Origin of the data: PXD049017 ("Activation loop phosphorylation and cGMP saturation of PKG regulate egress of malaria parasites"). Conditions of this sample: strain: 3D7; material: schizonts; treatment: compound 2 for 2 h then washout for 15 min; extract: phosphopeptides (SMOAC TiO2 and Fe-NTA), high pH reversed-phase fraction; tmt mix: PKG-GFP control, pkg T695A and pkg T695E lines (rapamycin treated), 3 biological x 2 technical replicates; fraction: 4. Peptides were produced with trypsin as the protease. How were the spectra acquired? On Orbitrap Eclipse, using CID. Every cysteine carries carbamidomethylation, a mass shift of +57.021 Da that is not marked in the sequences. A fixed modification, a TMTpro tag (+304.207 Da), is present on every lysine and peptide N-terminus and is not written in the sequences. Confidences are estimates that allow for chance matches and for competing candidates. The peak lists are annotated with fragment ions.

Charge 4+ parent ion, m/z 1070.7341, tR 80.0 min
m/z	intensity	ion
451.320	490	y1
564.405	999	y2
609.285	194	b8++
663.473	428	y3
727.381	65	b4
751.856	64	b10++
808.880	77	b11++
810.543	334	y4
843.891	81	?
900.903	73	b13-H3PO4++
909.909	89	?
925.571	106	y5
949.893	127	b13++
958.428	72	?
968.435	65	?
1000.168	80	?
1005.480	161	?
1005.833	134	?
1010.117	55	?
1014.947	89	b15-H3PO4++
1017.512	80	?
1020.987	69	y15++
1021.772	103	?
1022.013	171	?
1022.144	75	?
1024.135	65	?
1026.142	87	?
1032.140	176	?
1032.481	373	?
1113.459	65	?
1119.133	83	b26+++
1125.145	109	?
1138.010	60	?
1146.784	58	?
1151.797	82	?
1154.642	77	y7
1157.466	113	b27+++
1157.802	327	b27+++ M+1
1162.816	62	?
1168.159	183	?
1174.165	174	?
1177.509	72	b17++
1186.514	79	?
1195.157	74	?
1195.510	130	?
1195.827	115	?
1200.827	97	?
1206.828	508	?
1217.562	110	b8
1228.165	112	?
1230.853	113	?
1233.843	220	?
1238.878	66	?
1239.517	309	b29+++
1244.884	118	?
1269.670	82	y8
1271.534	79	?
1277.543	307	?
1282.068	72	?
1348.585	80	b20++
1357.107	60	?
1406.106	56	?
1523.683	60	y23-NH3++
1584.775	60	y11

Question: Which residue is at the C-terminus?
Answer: K, lysine.

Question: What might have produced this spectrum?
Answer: NNGHNNFDERNS(+79.97)DNNINDNINSNDDNDFVLK
P(correct): 98%

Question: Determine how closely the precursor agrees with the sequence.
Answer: Referenced to the computed m/z of 1070.7344, the error is -0.3 ppm.

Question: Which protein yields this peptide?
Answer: Uncharacterized protein (PF3D7_1318700, Q8IEC9), residues 389 to 419.